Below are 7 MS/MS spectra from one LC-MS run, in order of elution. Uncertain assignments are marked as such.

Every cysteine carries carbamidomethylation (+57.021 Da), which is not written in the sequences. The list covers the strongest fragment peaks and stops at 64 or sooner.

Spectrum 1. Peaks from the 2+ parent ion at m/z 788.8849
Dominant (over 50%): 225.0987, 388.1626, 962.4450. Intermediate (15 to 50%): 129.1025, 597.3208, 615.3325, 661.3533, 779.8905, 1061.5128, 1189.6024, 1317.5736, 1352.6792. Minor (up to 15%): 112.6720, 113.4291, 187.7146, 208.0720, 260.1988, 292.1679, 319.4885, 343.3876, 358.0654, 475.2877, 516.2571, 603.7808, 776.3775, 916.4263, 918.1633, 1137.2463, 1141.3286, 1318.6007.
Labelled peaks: 129.1025: y1-H2O, 225.0987: b2, 260.1988: y2, 292.1679: internal YK, 388.1626: b3, 475.2877: y4, 516.2571: b4, 597.3208: b5-H2O, 615.3325: b5, 661.3533: y6, 776.3775: y7, 916.4263: b8, 962.4450: y9, 1061.5128: y10, 1189.6024: y11, 1317.5736: b12, 1352.6792: y12
Peptide matches:
* SHYKVGEN(+0.98)ADSQIK [0.99]
Mods: deamidation on N8; Molecular formula: C67H105N19O25; Bond coverage: 8 of 13; From protein: Histone H1.0 (H1-0, P07305); Neutral mass: 1575.755 Da

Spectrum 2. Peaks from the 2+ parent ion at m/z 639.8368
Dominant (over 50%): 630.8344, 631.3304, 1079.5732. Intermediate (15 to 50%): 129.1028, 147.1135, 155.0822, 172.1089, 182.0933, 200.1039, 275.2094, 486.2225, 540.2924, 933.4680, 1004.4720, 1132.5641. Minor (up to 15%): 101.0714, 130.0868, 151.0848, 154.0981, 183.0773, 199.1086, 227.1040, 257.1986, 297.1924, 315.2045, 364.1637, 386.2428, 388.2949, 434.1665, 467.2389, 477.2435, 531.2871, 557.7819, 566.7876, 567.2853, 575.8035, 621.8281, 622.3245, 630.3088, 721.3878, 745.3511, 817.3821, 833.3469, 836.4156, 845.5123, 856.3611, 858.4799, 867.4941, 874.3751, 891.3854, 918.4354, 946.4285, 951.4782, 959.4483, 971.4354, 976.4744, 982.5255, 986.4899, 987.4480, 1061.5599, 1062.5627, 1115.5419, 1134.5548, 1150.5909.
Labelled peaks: 101.0714: a1, 129.1028: y1-H2O, 130.0868: y1-NH3, 147.1135: y1, 172.1089: a2, 182.0933: b2-H2O, 183.0773: b2-NH3, 200.1039: b2, 257.1986: y2-H2O, 275.2094: y2, 388.2949: y3, 531.2871: y9-H2O++, 540.2924: y9++, 557.7819: b10-H2O++, 566.7876: b10++, 567.2853: b10++ isotope, 630.8344: precursor-H2O++, 631.3304: precursor-NH3++, 867.4941: y7, 891.3854: b8, 976.4744: a9, 982.5255: y8, 987.4480: b9-NH3, 1004.4720: b9, 1061.5599: y9-H2O, 1062.5627: y9-H2O isotope, 1079.5732: y9, 1115.5419: b10-NH3, 1132.5641: b10
Peptide matches:
* QAPDNEITIKK, carrying a sodium ion in place of a proton (+21.982 Da) at an undetermined site [0.90]
From protein: Cell growth-regulating nucleolar protein (LYAR, Q9NX58); Neutral mass: 1277.659 Da

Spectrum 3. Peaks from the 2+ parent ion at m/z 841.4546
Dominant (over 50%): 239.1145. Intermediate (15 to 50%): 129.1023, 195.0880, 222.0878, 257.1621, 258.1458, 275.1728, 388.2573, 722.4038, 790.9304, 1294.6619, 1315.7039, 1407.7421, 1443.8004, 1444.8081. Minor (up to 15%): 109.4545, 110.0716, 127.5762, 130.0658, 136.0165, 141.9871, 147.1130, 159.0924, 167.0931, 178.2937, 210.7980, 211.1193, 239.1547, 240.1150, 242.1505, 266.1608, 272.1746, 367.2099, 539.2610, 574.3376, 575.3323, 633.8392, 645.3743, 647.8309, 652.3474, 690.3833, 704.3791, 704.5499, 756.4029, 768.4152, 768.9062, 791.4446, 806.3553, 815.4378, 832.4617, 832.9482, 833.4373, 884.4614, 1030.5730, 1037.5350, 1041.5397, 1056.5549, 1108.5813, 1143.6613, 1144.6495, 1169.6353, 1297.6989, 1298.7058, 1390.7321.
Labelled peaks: 110.0716: imm(H), 129.1023: y1-H2O, 147.1130: y1, 159.0924: imm(W), 211.1193: a2, 239.1145: b2, 240.1150: b2 isotope, 242.1505: internal IQ, 257.1621: y2-H2O, 258.1458: y2-NH3, 266.1608: internal HK, 275.1728: y2, 367.2099: b3, 388.2573: y3, 539.2610: b5, 574.3376: y4, 645.3743: y5, 647.8309: b11++, 652.3474: b6, 704.3791: b12++, 722.4038: y12++, 756.4029: y6-NH3, 790.9304: y13++, 832.4617: precursor-H2O++, 832.9482: precursor-NH3++, 1030.5730: y8, 1037.5350: b9, 1108.5813: b10, 1143.6613: y9, 1294.6619: b11, 1297.6989: y11-H2O, 1298.7058: y11-H2O isotope, 1315.7039: y11, 1390.7321: b12-NH3, 1407.7421: b12, 1443.8004: y12, 1444.8081: y12 isotope
Peptide matches:
* THKGDIKQ(+0.98)QAWIQK [0.60]
* THKGDIKQQ(+0.98)AWIQK [0.40]
From protein: Cell growth-regulating nucleolar protein (LYAR, Q9NX58); Neutral mass: 1680.895 Da

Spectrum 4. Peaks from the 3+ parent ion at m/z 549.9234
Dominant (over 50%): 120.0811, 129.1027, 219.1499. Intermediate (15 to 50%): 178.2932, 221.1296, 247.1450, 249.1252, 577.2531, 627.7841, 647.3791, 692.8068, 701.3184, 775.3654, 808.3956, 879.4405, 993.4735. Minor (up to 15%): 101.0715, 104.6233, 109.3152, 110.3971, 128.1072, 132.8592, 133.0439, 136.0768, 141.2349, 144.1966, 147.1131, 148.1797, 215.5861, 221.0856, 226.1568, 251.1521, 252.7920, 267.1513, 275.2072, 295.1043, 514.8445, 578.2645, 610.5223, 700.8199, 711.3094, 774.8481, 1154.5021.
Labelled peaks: 120.0811: imm(F), 129.1027: y1-H2O, 133.0439: imm(C(cam)), 147.1131: y1, 219.1499: a2, 221.1296: internal FT-CO, 247.1450: b2, 249.1252: internal FT, 275.2072: y2, 577.2531: y10++, 627.7841: y11++, 647.3791: y6, 692.8068: y12-NH3++, 701.3184: y12++, 774.8481: y13++, 993.4735: y9
Peptide matches:
* VFFTCN(+0.98)ACGESVKK [0.55]
Neutral mass: 1646.748 Da

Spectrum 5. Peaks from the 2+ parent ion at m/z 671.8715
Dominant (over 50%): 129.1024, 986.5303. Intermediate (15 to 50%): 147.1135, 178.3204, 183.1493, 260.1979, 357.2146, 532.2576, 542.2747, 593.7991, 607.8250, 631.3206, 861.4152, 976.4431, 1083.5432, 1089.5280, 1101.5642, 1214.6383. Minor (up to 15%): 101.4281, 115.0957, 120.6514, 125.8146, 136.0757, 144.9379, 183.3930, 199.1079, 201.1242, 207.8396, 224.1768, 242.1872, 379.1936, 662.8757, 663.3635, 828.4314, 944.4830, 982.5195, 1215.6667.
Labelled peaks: 129.1024: y1-H2O, 147.1135: y1, 224.1768: b2-H2O, 242.1872: b2, 260.1979: y2, 357.2146: b3, 542.2747: b9++, 607.8250: y10++, 663.3635: precursor-NH3++, 986.5303: y8, 1083.5432: b9, 1101.5642: y9, 1214.6383: y10
Peptide matches:
* KLDPELHLDIK + a sodium ion in place of a proton (+21.982 Da) (site open) [0.90]
From protein: Interleukin enhancer-binding factor 2 (ILF2, Q12905); Neutral mass: 1341.728 Da

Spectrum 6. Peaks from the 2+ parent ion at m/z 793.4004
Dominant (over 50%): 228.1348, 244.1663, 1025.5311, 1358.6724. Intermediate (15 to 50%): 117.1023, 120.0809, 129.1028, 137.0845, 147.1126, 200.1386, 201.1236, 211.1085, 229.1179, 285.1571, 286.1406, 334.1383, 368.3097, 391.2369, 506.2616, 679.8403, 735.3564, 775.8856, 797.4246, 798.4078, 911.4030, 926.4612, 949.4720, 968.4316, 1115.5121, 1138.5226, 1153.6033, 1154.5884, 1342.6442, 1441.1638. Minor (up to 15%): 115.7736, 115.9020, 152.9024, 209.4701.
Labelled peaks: 120.0809: imm(F), 129.1028: y1-H2O, 147.1126: y1, 200.1386: a2, 201.1236: internal Q(+0.98)V-CO, 211.1085: b2-NH3, 228.1348: b2, 229.1179: internal Q(+0.98)V, 244.1663: y2, 285.1571: b3, 334.1383: internal GFQ(+0.98), 391.2369: y3, 506.2616: y4, 679.8403: y11++, 735.3564: y12-NH3++, 797.4246: y6, 926.4612: y7, 1025.5311: y8, 1154.5884: y9, 1342.6442: b11, 1358.6724: y11
Peptide matches:
* VQGFQ(+0.98)VEYKDFPK [0.95]
Mods: deamidation on Q5; Molecular formula: C75H108N16O22; Bond coverage: 10 of 12; From protein: Double-stranded RNA-binding protein Staufen homolog 1 (STAU1, O95793); Neutral mass: 1584.786 Da

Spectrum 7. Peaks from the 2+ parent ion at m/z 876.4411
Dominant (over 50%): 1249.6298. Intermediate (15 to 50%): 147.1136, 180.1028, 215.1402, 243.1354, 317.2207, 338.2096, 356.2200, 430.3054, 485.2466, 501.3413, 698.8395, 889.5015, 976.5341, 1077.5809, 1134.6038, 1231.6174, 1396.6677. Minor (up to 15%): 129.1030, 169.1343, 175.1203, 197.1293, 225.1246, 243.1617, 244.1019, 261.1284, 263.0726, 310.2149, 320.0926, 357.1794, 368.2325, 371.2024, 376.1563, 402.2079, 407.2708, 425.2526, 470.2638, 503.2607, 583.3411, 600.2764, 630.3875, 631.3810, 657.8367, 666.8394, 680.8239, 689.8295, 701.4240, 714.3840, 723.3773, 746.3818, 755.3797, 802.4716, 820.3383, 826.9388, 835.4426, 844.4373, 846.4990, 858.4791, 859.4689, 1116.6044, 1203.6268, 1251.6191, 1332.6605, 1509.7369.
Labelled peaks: 129.1030: y1-H2O, 147.1136: y1, 215.1402: a2, 225.1246: b2-H2O, 243.1354: b2, 261.1284: internal LM(+15.99), 263.0726: internal M(+15.99)N(+0.98), 317.2207: y3, 320.0926: internal M(+15.99)N(+0.98)G, 338.2096: b3-H2O, 356.2200: b3, 376.1563: internal LM(+15.99)N(+0.98), 430.3054: y4, 485.2466: b4-H2O, 501.3413: y5, 503.2607: b4, 600.2764: b5-H2O, 630.3875: y6, 666.8394: y14-CH4SO++, 689.8295: y14-H2O++, 698.8395: y14++, 701.4240: y7, 723.3773: y15-CH4SO++, 746.3818: y15-H2O++, 755.3797: y15++, 802.4716: y8, 889.5015: y9, 976.5341: y10, 1077.5809: y11, 1116.6044: y12-H2O, 1134.6038: y12, 1231.6174: y13-H2O, 1249.6298: y13, 1396.6677: y14, 1509.7369: y15
Peptide matches:
* ELLM(+15.99)N(+0.98)GTSSTAEAIGLK [0.99]
Mods: oxidation on M4 and deamidation on N5; Molecular formula: C73H126N18O29S; Bond coverage: 14 of 16; From protein: Double-stranded RNA-binding protein Staufen homolog 2 (STAU2, Q9NUL3); Neutral mass: 1750.868 Da

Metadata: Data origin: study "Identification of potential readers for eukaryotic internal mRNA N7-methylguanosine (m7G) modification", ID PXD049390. The analysed material came from Homo sapiens. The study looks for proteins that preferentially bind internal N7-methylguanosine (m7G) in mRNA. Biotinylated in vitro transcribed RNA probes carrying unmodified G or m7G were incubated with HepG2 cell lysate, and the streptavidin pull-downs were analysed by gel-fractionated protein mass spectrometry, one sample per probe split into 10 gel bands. Sample conditions: strain: HepG2; material: cell lysate; extract: biotinylated RNA probe streptavidin pull-down; fraction: gel band 05. The digestion used trypsin. Instrument for these spectra: Orbitrap Fusion Lumos.